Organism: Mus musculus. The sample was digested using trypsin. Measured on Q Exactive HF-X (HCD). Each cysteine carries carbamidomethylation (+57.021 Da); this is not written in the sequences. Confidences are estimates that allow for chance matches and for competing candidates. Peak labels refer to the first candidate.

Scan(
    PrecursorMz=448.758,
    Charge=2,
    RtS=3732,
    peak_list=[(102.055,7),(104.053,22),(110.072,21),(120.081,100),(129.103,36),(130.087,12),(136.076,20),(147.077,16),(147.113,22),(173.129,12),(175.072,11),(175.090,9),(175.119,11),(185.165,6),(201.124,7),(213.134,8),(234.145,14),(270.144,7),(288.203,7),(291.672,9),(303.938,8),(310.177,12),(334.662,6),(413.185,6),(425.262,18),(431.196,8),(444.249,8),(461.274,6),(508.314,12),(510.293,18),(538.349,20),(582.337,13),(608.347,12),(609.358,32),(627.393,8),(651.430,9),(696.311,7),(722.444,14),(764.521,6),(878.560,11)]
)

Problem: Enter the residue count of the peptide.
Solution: Residue count: 8.

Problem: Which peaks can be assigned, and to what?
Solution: 147.11 (y1 +K), 310.18 (y2 +Y), 510.29 (y4 +SL), 609.36 (y5 +V), 722.44 (y6 +I), 175.07 (b2 +SS), 129.10 (y1-H2O), 130.09 (y1-NH3), 270.14 (b3-H2O), 147.08 (a2), 136.08 (imm(Y))

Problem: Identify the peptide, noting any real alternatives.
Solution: SSIVSLYK 99%
Apparently also in the isolation window: MAEHNLLLHLR, charge 3, m/z 449.58; its peaks: 175.12 (y1), 288.20 (y2), 425.26 (y3), 538.35 (y4), 651.43 (y5), 696.31 (b6), 878.56 (y7)